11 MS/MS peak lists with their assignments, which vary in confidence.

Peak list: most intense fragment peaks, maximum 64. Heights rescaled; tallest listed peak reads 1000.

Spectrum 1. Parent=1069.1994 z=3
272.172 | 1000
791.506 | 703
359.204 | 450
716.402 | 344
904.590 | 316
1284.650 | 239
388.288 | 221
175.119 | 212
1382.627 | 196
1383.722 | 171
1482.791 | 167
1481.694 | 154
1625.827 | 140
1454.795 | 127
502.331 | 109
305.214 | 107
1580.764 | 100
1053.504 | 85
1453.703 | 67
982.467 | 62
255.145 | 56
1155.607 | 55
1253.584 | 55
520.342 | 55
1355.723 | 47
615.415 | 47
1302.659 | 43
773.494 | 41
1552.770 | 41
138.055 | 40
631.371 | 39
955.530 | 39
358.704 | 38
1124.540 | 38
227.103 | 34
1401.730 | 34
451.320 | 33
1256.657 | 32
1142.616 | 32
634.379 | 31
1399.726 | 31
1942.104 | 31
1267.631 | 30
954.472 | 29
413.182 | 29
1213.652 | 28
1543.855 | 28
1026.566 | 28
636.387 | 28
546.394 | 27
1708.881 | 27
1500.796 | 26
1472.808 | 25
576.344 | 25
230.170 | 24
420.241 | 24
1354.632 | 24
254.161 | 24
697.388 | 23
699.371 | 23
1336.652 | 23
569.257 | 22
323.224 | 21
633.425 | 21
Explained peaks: 175.119 (y1), 227.103 (int(PE)), 254.161 (y2-H2O), 255.145 (y2-NH3), 272.172 (y2), 305.214 (cleaved tag), 358.704 (b4-H3PO4++), 359.204 (y3), 413.182 (int(PEW)), 420.241 (b1), 502.331 (int(K[+304.2071]S-H2O)), 520.342 (int(K[+304.2071]S)), 546.394 (int(LK[+304.2071])), 569.257 (int(PAAAEE)), 576.344 (b2), 615.415 (int(LK[+304.2071]S-H2O)), 633.425 (int(LK[+304.2071]S)), 699.371 (y9++), 716.402 (b4-H3PO4), 773.494 (y4-H2O), 791.506 (y4), 904.590 (y5), 954.472 (a6), 955.530 (b7-H3PO4), 982.467 (b6), 1026.566 (b8-H3PO4), 1053.504 (b7), 1124.540 (b8), 1155.607 (b9-H3PO4), 1253.584 (b9), 1284.650 (b10-H3PO4), 1354.632 (a10), 1382.627 (b10), 1383.722 (b11-H3PO4), 1453.703 (a11), 1481.694 (b11), 1482.791 (b12-H3PO4), 1552.770 (a12), 1580.764 (b12), 1708.881 (b14-H3PO4)
ID: [+304.2071]-DRAS[+79.9663]PAAAEEVVPEWASC[+45.9877]LK[+304.2071]SPR via the M+2 peak
Probability: 0.90
Other candidates: -
From protein: Synaptopodin (SYNPO, Q8N3V7)
Protein's organism: Homo sapiens
Observed mass: 3204.576 Da (M+2 peak)

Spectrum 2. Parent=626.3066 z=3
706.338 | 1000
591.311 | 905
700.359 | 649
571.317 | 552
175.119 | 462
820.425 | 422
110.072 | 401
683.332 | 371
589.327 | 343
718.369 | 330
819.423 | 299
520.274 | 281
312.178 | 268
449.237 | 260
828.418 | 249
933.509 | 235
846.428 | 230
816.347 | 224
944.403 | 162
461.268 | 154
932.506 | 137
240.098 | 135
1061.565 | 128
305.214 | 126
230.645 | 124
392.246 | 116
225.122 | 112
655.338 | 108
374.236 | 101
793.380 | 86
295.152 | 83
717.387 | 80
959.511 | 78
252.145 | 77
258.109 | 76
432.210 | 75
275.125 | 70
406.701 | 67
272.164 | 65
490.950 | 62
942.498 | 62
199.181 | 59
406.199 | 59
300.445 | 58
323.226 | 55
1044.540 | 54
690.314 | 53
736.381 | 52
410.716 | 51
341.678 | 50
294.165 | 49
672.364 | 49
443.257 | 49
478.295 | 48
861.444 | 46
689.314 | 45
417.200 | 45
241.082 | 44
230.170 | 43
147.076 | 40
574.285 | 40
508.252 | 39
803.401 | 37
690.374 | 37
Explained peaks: 110.072 (Imm-H), 175.119 (y1), 225.122 (y3++), 240.098 (int(QE-H2O)), 258.109 (int(QE)), 275.125 (int(HH)), 294.165 (y2-H2O), 295.152 (y2-NH3), 305.214 (cleaved tag), 312.178 (y2), 392.246 (b1), 417.200 (int(AAHH)), 432.210 (y3-NH3), 449.237 (y3), 461.268 (b2-H3PO4), 520.274 (y4), 574.285 (y5-NH3), 589.327 (b3-H3PO4), 591.311 (y5), 689.314 (y6-NH3), 690.314 (y6-NH3 iso1), 706.338 (y6), 718.369 (b4-H3PO4), 816.347 (b4), 819.423 (y7), 820.425 (y7 iso1), 846.428 (b5-H3PO4), 932.506 (y8), 933.509 (y8 iso1), 944.403 (b5), 959.511 (b6-H3PO4)
ID: (tmtpro)-SS(ph)QEQLLDAAHHR via the M+1 peak
Probability: 0.95
Other candidates: -
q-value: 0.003
From protein: Bridge-like lipid transfer protein family member 1 (BLTP1, Q2LD37)
Protein's organism: Homo sapiens
Observed mass: 1875.898 Da (M+1 peak)
Residues the ladder does not order: S2-E4

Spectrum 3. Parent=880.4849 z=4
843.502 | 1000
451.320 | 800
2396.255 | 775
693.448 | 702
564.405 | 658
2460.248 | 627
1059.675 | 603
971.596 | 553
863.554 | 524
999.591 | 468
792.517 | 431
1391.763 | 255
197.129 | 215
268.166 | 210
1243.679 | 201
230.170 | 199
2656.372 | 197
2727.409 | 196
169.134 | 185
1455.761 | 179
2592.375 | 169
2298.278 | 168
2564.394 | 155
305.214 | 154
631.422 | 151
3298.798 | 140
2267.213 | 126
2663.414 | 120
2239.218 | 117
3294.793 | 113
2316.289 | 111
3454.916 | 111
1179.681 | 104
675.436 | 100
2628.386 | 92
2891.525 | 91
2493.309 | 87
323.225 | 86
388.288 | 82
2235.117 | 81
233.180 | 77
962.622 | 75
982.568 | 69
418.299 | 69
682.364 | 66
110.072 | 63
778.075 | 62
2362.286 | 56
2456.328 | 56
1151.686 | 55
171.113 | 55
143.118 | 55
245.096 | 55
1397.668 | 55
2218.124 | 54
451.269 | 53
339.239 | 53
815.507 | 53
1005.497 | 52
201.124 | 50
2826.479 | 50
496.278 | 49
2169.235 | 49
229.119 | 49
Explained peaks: 143.118 (int(VA-CO)), 169.134 (int(VP-CO)), 171.113 (int(VA)), 197.129 (int(VP)), 201.124 (int(VE-CO)), 229.119 (int(VE)), 245.096 (int(PM(ox))), 268.166 (int(PVA)), 305.214 (cleaved tag), 418.299 (b1), 451.320 (y1), 496.278 (int(PVAVE)), 564.405 (y2), 631.422 (b3), 675.436 (y3-H2O), 693.448 (y3), 792.517 (y4), 815.507 (a5), 843.502 (b5), 863.554 (y5), 962.622 (y6), 971.596 (a7), 982.568 (b7-NH3), 999.591 (b7), 1059.675 (y7), 1179.681 (b9-CH4SO), 1243.679 (b9), 1391.763 (b11-CH4SO), 1455.761 (b11), 2218.124 (b14), 2267.213 (b15-CH4SO), 2362.286 (b16-H3PO4), 2396.255 (b16-CH4SO), 2456.328 (y16-CH4SO), 2460.248 (b16), 2493.309 (b17-CH4SO), 2592.375 (b18-CH4SO), 2628.386 (a18), 2656.372 (b18), 2663.414 (b19-CH4SO), 2727.409 (b19), 2826.479 (b20), 2891.525 (b21-CH4SO)
ID: (tmtpro)-LGRPDGVPM(ox)PDK(tmtpro)YS(ph)LEPVAVELK(tmtpro)
Probability: 0.85
Other candidates: (tmtpro)-LGRPDGVPM(ox)PDK(tmtpro)Y(ph)SLEPVAVELK(tmtpro) - 0.10
Mass error: +0.8 ppm
From protein: Phosphoglycerate kinase 1 (PGK1, P00558)
Protein's organism: Homo sapiens
Observed mass: 3517.910 Da
Specificity: one end was not made by the enzyme
Residues the ladder does not order: G2-R3, P4-D5, G6-V7, P8-M9, P10-D11, K12-S14, L15-E16

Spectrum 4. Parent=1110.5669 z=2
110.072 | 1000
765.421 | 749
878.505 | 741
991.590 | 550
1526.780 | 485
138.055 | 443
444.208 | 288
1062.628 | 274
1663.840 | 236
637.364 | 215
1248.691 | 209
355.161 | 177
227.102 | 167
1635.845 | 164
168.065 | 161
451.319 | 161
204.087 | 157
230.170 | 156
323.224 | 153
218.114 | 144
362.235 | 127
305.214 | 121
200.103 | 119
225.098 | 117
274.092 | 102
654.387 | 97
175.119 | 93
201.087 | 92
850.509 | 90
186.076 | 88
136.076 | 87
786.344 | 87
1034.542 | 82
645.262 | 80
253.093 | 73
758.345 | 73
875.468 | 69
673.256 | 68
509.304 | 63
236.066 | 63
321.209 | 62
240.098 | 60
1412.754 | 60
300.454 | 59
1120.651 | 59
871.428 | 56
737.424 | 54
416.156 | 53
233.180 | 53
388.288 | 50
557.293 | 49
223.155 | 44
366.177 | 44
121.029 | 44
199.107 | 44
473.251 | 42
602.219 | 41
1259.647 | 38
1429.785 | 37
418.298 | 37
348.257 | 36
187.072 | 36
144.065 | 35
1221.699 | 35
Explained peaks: 110.072 (Imm-H), 136.076 (Imm-Y), 187.072 (int(GE)), 199.107 (int(PE-CO)), 200.103 (y2-H2O), 201.087 (y2-NH3), 218.114 (y2), 225.098 (int(DH-CO)), 227.102 (int(PE)), 253.093 (int(DH)), 305.214 (cleaved tag), 355.161 (int(PEQ)), 362.235 (b1), 366.177 (int(DHL)), 416.156 (int(YDH)), 444.208 (y4), 509.304 (b2), 557.293 (y5), 637.364 (b3), 737.424 (a4), 765.421 (b4), 850.509 (a5), 878.505 (b5), 991.590 (b6), 1062.628 (b7), 1248.691 (b9), 1526.780 (b11), 1635.845 (a12), 1663.840 (b12)
ID: (tmtpro)-GFQQILAGEYDHLPEQA
Probability: 0.99
Other candidates: -
Mass error: +0.4 ppm
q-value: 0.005
From protein: ATP synthase F(1) complex subunit beta, mitochondrial (ATP5F1B, P06576)
Protein's organism: Homo sapiens
Observed mass: 2219.119 Da
Specificity: one end was not made by the enzyme
Residues the ladder does not order: G8-E9, Y10-D11, P14-E15, Q16-A17

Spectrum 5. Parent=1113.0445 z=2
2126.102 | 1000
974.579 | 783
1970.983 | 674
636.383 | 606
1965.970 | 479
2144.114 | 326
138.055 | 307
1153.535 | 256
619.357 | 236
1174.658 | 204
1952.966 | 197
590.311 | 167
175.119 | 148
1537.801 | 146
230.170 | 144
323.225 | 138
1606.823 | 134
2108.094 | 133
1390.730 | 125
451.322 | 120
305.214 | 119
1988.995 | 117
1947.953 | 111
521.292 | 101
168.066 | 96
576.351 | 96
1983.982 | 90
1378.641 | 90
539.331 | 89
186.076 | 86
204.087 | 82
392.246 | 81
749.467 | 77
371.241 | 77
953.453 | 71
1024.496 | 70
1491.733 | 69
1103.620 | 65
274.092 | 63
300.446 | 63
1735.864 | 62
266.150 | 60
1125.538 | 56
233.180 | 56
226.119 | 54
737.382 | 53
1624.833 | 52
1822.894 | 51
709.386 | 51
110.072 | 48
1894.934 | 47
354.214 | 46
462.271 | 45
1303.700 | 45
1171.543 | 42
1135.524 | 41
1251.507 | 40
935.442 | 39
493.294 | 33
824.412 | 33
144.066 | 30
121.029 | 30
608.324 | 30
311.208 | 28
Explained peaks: 175.119 (y1), 226.119 (int(PQ)), 266.150 (int(PPA)), 305.214 (cleaved tag), 354.214 (y3-NH3), 371.241 (y3), 462.271 (int(PPAPV)), 539.331 (y5), 590.311 (b3-H3PO4), 619.357 (y6-NH3), 636.383 (y6), 737.382 (b4-H3PO4), 749.467 (y7), 824.412 (b5-H3PO4), 953.453 (b6-H3PO4), 974.579 (y9), 1024.496 (b7-H3PO4), 1103.620 (y10), 1153.535 (b8-H3PO4), 1174.658 (y11), 1251.507 (b8), 1303.700 (y12), 1378.641 (b10-H3PO4), 1390.730 (y13), 1491.733 (b11-H3PO4), 1537.801 (y14), 1606.823 (y15-H2O), 1624.833 (y15), 1735.864 (y16-H2O)
ID: (tmtpro)-S(ph)Q(deam)SFSEAEPQLPPAPVR
Probability: 0.90
Other candidates: -
Mass error: +0.3 ppm
From protein: Tensin-1 (TNS1, Q9HBL0)
Protein's organism: Homo sapiens
Observed mass: 2224.074 Da
Residues the ladder does not order: S1-Q2, P9-Q10, P13-A14, P15-V16

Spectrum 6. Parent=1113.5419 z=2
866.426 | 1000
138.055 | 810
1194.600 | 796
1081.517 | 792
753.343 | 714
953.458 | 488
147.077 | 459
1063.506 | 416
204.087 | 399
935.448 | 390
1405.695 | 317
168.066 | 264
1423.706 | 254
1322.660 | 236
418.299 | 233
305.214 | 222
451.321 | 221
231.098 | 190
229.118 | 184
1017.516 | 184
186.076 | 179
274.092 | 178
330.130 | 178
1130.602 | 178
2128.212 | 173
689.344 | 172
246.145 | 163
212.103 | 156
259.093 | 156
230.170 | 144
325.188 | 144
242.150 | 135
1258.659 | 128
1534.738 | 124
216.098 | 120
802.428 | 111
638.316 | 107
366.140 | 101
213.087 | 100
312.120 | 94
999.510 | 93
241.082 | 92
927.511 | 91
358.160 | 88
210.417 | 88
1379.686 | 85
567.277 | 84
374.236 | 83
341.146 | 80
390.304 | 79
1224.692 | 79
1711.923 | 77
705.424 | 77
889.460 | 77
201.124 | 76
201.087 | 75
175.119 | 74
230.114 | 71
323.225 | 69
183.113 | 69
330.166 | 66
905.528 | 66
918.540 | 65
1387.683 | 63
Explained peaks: 147.077 (y1), 183.113 (int(LS-H2O)), 201.087 (int(EA)), 201.124 (int(LS)), 212.103 (int(QT-H2O)), 213.087 (int(TE-H2O)), 216.098 (int(SQ)), 229.118 (y2-NH3), 230.114 (int(QT)), 231.098 (int(TE)), 241.082 (int(EE-H2O)), 242.150 (int(QL)), 246.145 (y2), 259.093 (int(EE)), 305.214 (cleaved tag), 312.120 (int(EEA-H2O)), 330.130 (int(EEA)), 330.166 (int(TEV)), 358.160 (int(EVE)), 567.277 (b2), 638.316 (b3), 689.344 (b4-CH4SO), 753.343 (b4), 802.428 (b5-CH4SO), 866.426 (b5), 889.460 (b6-CH4SO), 935.448 (b6-H2O), 953.458 (b6), 1017.516 (b7-CH4SO), 1063.506 (b7-H2O), 1081.517 (b7), 1130.602 (b8-CH4SO), 1194.600 (b8), 1258.659 (b9-CH4SO), 1322.660 (b9), 1405.695 (b10-H2O), 1423.706 (b10), 1534.738 (b11-H2O)
ID: (tmtpro)-M(ox)DADLSQLQTEVEEAVQ
Probability: 0.99
Other candidates: -
Mass error: -0.1 ppm
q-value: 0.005
From protein: Myosin-7 (MYH7, P12883)
Protein's organism: Homo sapiens
Observed mass: 2225.069 Da
Specificity: one end was not made by the enzyme
Residues the ladder does not order: M1-D2, E11-A15

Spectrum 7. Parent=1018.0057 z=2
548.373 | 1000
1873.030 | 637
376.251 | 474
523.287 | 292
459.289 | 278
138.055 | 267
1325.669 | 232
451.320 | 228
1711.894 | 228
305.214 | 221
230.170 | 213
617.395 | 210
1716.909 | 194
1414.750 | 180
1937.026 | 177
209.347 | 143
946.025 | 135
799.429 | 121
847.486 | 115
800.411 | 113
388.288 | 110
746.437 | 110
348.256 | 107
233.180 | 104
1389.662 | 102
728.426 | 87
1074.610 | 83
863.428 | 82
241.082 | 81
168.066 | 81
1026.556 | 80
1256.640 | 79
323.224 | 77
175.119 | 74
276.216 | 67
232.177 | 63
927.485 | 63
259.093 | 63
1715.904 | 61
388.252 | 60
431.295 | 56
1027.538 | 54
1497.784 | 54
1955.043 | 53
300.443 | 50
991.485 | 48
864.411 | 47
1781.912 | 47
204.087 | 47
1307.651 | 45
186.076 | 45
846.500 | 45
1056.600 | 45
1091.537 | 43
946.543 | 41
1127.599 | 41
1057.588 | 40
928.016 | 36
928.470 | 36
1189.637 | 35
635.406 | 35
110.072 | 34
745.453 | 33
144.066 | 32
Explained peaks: 305.214 (cleaved tag), 348.256 (a1), 376.251 (b1), 451.320 (y1), 459.289 (b2-CH4SO), 523.287 (b2), 548.373 (y2), 617.395 (y3-H2O), 635.406 (y3), 746.437 (y4-H2O), 799.429 (b5-CH4SO), 847.486 (y5-H3PO4), 863.428 (b5), 927.485 (b6-CH4SO), 991.485 (b6), 1026.556 (b7-CH4SO), 1074.610 (y7-H3PO4), 1189.637 (y8-H3PO4), 1389.662 (b10-H3PO4), 1414.750 (y10-H3PO4)
ID: (tmtpro)-AM(ox)PQDQVT(ph)Q(deam)SPK(tmtpro)
Probability: 0.60
Other candidates: (tmtpro)-AM(ox)PQDQ(deam)VT(ph)QSPK(tmtpro) - 0.20; another sequence or form - 0.20
From protein: Isoform 6 of Titin (TTN, Q8WZ42-6)
Protein's organism: Homo sapiens
Observed mass: 2033.997 Da

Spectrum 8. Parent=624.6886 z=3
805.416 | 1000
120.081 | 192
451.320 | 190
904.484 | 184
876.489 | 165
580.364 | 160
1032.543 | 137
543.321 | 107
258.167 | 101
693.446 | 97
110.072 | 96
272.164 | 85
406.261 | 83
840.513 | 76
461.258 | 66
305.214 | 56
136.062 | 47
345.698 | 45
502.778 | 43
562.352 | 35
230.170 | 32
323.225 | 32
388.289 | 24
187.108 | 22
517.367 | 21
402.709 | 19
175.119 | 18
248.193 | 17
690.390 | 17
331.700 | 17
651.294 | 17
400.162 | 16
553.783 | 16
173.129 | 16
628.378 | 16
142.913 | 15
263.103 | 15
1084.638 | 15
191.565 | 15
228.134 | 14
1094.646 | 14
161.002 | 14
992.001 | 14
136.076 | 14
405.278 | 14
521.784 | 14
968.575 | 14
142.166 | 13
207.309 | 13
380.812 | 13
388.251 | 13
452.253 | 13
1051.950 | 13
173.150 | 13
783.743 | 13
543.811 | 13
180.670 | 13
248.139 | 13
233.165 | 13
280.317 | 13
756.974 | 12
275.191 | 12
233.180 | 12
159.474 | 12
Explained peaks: 110.072 (Imm-H), 120.081 (Imm-F), 228.134 (int(VQ)), 263.103 (int(FD)), 272.164 (b2++), 305.214 (cleaved tag), 345.698 (b3++), 400.162 (int(HFD)), 406.261 (b1), 451.320 (y1), 543.321 (b2), 562.352 (y2-H2O), 580.364 (y2), 690.390 (b3), 693.446 (y3), 805.416 (b4), 840.513 (y4), 876.489 (a5), 904.484 (b5), 968.575 (y5), 1032.543 (b6)
ID: (tmtpro)-THFDVQFLEK(tmtpro)
Probability: 0.99
Other candidates: -
Mass error: +0.1 ppm
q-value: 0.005
From protein: Myomesin-2 (MYOM2, P54296)
Protein's organism: Homo sapiens
Observed mass: 1871.044 Da
Specificity: one end was not made by the enzyme
Residues the ladder does not order: none

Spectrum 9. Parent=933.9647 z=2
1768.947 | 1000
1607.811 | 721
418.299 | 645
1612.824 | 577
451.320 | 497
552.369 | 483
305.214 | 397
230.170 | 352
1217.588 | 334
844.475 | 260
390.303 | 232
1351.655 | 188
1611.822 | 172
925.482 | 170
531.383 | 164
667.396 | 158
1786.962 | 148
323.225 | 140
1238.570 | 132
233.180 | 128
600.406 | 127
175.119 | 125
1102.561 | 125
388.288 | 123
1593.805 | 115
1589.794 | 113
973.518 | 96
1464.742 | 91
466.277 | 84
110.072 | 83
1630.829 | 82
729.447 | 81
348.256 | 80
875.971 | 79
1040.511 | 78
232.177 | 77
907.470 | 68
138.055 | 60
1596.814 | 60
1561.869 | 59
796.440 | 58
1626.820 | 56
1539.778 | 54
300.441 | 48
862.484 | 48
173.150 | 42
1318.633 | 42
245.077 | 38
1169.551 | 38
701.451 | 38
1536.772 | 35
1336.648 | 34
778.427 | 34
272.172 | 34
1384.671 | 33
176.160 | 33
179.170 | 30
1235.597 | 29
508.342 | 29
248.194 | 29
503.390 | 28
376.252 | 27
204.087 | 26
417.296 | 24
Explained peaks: 245.077 (int(ED)), 305.214 (cleaved tag), 390.303 (a1), 418.299 (b1), 451.320 (y1), 503.390 (a2), 531.383 (b2), 552.369 (y2), 600.406 (b3-H3PO4), 667.396 (y3), 729.447 (b4-H3PO4), 778.427 (y4-H2O), 796.440 (y4), 844.475 (b5-H3PO4), 907.470 (y5-H2O), 925.482 (y5), 973.518 (b6-H3PO4), 1040.511 (y6), 1102.561 (b7-H3PO4), 1169.551 (y7), 1217.588 (b8-H3PO4), 1238.570 (y8-H3PO4), 1318.633 (b9-H3PO4), 1351.655 (y9-H3PO4)
ID: (tmtpro)-LLS(ph)EDEEDTK(tmtpro)
Probability: 0.99
Other candidates: -
Mass error: -0.4 ppm
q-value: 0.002
Observed mass: 1865.915 Da
Specificity: one end was not made by the enzyme
Residues the ladder does not order: none

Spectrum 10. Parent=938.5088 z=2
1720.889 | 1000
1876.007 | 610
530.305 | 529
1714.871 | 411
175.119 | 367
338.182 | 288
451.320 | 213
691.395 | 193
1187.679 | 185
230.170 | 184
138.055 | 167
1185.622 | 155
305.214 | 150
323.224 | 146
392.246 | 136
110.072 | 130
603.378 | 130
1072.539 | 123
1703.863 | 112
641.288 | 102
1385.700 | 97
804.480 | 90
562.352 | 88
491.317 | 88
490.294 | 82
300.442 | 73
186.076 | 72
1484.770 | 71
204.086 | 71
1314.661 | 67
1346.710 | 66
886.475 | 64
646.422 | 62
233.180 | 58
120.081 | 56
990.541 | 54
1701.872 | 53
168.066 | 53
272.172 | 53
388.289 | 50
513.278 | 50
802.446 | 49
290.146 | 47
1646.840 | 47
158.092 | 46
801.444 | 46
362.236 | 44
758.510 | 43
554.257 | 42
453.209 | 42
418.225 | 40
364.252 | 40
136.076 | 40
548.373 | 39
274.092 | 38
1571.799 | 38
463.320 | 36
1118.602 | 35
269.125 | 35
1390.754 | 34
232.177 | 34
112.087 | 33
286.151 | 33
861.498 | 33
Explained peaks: 112.087 (Imm-R-NH3), 158.092 (y1-NH3), 175.119 (y1), 286.151 (y2-NH3), 305.214 (cleaved tag), 364.252 (a1), 392.246 (b1), 463.320 (a2), 491.317 (b2), 513.278 (y4-NH3), 530.305 (y4), 562.352 (b3), 691.395 (b4), 804.480 (b5), 861.498 (b6), 886.475 (y7), 990.541 (b7), 1072.539 (y9), 1118.602 (b8), 1185.622 (y10), 1314.661 (y11), 1346.710 (b10), 1385.700 (y12), 1484.770 (y13), 1876.007 (precursor)
ID: (tmtpro)-SVAELGEQIDNLQR
Probability: 0.99
Other candidates: -
Mass error: +0.4 ppm
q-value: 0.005
Observed mass: 1875.003 Da
Specificity: one end was not made by the enzyme
Residues the ladder does not order: I9-D10, N11-Q13

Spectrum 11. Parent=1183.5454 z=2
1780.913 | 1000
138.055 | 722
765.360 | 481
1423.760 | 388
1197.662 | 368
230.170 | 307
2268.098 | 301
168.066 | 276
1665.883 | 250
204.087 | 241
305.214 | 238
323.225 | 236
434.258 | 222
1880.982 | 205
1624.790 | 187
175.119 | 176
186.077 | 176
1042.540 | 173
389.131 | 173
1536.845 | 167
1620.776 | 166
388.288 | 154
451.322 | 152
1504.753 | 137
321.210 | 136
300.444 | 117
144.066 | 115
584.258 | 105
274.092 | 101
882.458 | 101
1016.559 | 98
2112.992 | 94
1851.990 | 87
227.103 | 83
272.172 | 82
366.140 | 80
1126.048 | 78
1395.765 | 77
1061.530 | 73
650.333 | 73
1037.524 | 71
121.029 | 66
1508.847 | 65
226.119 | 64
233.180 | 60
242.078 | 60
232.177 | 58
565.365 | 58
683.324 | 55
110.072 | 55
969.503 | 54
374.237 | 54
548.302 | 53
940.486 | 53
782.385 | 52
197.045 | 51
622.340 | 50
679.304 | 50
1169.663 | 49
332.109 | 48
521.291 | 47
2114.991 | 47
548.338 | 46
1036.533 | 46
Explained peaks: 305.214 (cleaved tag), 332.109 (y3-H3PO4), 389.131 (y4-H3PO4), 434.258 (b1), 521.291 (b2), 584.258 (int(PEIED)), 622.340 (a3), 650.333 (b3), 683.324 (int(PEIEDV)), 765.360 (b4), 940.486 (b11++), 1169.663 (a5), 1197.662 (b5), 1395.765 (a7), 1423.760 (b7), 1508.847 (a8), 1536.845 (b8), 1665.883 (b9), 1780.913 (b10)
ID: (tmtpro)-ESEDK(tmtpro)PEIEDVGS(ph)DE
Probability: 0.99
Other candidates: -
Mass error: +2.3 ppm
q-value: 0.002
From protein: Heat shock protein HSP 90-alpha (HSP90AA1, P07900)
Protein's organism: Homo sapiens
Observed mass: 2365.076 Da
Specificity: one end was not made by the enzyme
Residues the ladder does not order: P6-E7, G12-E15

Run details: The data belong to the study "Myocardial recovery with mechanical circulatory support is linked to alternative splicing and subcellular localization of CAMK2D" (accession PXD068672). Sample: Homo sapiens. Digestion was done with trypsin. For these measurements the instrument was Q Exactive HF-X. Where isotope peaks gave a fragment's charge, it was converted to its singly charged m/z.